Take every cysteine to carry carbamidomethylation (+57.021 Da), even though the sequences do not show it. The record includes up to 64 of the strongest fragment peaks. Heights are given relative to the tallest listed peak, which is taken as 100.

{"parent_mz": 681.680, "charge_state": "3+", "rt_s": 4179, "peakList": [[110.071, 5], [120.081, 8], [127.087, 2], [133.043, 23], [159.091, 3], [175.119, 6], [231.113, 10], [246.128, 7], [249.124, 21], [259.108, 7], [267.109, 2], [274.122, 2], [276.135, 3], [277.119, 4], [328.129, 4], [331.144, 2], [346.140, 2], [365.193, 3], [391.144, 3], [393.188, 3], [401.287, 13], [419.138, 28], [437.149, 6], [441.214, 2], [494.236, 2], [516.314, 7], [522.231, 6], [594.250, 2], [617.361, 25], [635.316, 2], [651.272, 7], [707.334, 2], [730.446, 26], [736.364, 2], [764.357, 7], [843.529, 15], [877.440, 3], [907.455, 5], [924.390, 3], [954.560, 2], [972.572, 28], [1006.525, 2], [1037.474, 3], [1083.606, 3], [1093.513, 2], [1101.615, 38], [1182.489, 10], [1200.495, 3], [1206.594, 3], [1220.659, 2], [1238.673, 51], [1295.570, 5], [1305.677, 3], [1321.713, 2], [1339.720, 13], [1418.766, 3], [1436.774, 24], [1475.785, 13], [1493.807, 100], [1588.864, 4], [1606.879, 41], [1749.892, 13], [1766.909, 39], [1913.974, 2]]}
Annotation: y_1 at 175.119, y_3 at 401.287, y_4 at 516.314, y_5 at 617.361, y_6 at 730.446, y_7 at 843.529, y_8 at 972.572, y_9 at 1101.615, y_10 at 1238.673, y_11 at 1339.720, y_12 at 1436.774, y_13 at 1493.807, y_14 at 1606.879, y_15 at 1766.909, y_16 at 1913.974, b_2 at 277.119, b_3 at 437.149, b_10 at 1200.495, b_13++ at 764.357, y_8-H2O at 954.560, y_9-H2O at 1083.606, y_10-H2O at 1220.659, y_11-H2O at 1321.713, y_12-H2O at 1418.766, y_13-H2O at 1475.785, y_14-H2O at 1588.864, y_15-NH3 at 1749.892, b_2-H2O at 259.108, b_3-H2O at 419.138, b_10-H2O at 1182.489, b_11-H2O at 1295.570, a_2 at 249.124, int. CL-CO at 246.128, int. HE at 267.109, int. CL at 274.122, int. CLG at 331.144, int. GPTH at 393.188, int. PTHEE at 594.250, int. PTHEEI at 707.334, imm. H at 110.071, imm. F at 120.081, imm. C(cam) at 133.043
Likeliest peptide: EFCLGPTHEEIITDLIR [firm]
Formula: C90H143N23O29S
Intensity explained: 89%
Bonds covered: 15 of 16
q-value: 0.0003
Observed mass: 2042.018 Da
Order not shown by the fragments: none

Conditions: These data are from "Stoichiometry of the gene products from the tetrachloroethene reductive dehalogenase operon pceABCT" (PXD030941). Protease used: trypsin. MS instrument: Orbitrap Exploris 480.